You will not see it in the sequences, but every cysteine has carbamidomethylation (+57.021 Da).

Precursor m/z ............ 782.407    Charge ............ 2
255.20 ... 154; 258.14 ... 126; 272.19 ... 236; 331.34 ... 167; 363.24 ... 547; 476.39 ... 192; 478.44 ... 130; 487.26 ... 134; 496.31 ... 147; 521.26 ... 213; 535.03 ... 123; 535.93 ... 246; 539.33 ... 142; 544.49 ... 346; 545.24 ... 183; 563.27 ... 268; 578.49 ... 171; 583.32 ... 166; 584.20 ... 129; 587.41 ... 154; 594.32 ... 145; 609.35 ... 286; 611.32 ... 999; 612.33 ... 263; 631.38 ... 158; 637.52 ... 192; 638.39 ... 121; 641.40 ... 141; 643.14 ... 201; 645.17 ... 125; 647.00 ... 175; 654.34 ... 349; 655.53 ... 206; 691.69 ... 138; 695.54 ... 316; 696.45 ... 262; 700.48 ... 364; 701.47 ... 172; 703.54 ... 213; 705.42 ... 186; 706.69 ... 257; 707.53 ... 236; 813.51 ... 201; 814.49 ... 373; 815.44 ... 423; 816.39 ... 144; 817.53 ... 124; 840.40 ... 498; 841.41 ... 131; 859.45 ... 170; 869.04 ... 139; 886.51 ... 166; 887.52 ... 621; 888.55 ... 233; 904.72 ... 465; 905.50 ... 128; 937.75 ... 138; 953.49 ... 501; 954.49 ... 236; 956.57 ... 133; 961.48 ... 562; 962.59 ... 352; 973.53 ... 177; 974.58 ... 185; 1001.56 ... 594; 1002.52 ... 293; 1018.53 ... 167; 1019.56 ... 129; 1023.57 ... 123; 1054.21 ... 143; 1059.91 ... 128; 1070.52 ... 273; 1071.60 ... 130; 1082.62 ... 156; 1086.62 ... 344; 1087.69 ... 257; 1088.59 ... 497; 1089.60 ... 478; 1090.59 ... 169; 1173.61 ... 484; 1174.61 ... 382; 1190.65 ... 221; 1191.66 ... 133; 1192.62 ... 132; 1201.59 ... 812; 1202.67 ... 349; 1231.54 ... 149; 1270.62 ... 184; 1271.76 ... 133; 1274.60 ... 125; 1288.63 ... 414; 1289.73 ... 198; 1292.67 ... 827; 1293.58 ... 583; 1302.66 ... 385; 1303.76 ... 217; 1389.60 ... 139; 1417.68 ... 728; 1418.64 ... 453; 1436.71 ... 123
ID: DRPLEIYNSLSEK 0.99
Modified residues: none; Molecular formula: C68H110N18O24; Calculated mass: 1562.7940 Da; Share of listed intensity explained: 46%; Protein: Putative soluble lytic transglycosylase (mltE, Q6MNV6); Organism: Bdellovibrio bacteriovorus; Neutral mass: 1562.799 Da
Ion assignments:
- 363.24: y3
- 476.39: y4
- 563.27: y5
- 840.40: y7
- 953.49: y8
- 1082.62: y9
- 1292.67: y11
- 647.00: y11++
- 272.19: b2
- 611.32: b5
- 887.52: b7
- 1001.56: b8
- 1088.59: b9
- 1201.59: b10
- 1288.63: b11
- 1417.68: b12
- 258.14: y2-H2O
- 255.20: b2-NH3
- 594.32: b5-NH3
- 1070.52: b9-H2O
- 1270.62: b11-H2O
- 583.32: a5
- 973.53: a8
- 612.33: b5 M+1
- 841.41: y7 M+1
- 888.55: b7 M+1
- 954.49: y8 M+1
- 1002.52: b8 M+1
- 1071.60: b9-H2O M+1
- 1202.67: b10 M+1
- 1271.76: b11-H2O M+1
- 1289.73: b11 M+1
- 1293.58: y11 M+1
- 1418.64: b12 M+1

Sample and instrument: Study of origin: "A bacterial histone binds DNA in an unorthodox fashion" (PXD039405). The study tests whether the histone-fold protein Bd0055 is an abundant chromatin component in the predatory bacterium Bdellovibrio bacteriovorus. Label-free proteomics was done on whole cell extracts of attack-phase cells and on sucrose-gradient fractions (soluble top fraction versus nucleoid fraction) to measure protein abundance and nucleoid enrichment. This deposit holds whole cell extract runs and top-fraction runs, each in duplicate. The protease here was trypsin. Method used for fragmentation: CID. Fragment tolerance: 0.5 m/z.